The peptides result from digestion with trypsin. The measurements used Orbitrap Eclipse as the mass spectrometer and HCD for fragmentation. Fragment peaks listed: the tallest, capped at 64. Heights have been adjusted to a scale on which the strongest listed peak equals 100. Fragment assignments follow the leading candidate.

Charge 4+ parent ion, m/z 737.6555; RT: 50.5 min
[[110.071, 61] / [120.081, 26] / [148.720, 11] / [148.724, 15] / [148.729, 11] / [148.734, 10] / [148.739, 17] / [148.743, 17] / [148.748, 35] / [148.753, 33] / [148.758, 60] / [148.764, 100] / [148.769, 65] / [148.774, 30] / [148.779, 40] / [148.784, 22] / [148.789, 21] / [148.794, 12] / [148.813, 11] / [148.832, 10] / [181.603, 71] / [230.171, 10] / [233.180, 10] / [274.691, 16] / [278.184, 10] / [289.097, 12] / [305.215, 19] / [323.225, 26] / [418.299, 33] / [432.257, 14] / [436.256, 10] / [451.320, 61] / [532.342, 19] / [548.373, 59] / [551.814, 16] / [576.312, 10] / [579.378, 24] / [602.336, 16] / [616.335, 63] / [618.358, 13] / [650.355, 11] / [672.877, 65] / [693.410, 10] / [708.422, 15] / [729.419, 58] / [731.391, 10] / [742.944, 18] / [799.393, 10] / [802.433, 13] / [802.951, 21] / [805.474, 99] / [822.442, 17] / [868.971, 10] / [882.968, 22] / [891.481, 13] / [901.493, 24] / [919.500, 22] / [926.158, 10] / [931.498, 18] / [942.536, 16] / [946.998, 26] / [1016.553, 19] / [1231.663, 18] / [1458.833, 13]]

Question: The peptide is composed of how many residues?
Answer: Its length is 19 residues.

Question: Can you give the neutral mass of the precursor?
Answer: The expression (m/z − 1.00728) × 4 evaluates to 2946.593 Da.

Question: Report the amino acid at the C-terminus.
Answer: The residue is lysine (K).

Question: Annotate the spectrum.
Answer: imm(H) = 110.07, imm(F) = 120.08, cleaved tag = 305.22, b5-H2O++ = 436.26, y1+ = 451.32, b7++ = 551.81, y2+ = 579.38, b8++ = 616.34, b9++ = 672.88, y3+ = 708.42, b10++ = 729.42, y10++ = 802.43, b11++ = 802.95, y4+ = 805.47, b12++ = 882.97, y5+ = 942.54, b13++ = 947.00, b8+ = 1231.66

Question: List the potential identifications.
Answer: [TMTpro]-RIEGEVNEILFC[Carbamidomethyl]QLHPEQK[TMTpro]
Match confidence: 0.98

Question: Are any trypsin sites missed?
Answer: 1, located after R1.

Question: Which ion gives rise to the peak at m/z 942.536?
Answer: You are looking at y5+ at m/z 942.536, which corresponds to the last 5 residues (HPEQK), charge 1+.